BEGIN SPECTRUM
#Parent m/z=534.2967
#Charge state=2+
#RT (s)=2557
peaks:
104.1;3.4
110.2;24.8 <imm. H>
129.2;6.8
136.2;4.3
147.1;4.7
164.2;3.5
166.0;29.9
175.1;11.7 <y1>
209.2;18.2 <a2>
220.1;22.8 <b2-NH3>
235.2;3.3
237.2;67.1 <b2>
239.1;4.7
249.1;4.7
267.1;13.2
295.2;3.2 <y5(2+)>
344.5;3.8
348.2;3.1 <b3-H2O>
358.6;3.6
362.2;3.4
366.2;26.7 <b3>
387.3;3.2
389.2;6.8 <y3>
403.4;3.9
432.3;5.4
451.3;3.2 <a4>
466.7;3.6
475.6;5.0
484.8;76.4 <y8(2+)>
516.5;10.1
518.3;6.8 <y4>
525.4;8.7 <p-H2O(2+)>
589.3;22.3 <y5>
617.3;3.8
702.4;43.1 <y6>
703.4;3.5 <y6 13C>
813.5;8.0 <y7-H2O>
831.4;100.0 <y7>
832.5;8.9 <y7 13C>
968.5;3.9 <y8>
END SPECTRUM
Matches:
1. VHELAETLR | 99%
PTMs: none
Calculated monoisotopic mass: 1066.5771 Da
Precursor error: +1.6 ppm
Bonds covered: 7 of 8
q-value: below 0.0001
Measured neutral mass: 1066.579 Da
Residues the ladder does not order: T7-L8

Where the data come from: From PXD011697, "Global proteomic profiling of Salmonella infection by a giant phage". The sample was taken from Salmonella phage SPN3US. Recorded for this sample: material: cells; medium: M9CA medium with glucose. Enzyme used for proteolysis: trypsin. Tandem mass spectra were obtained on Orbitrap Fusion Lumos. Expect fragment mass errors of up to 0.5 m/z.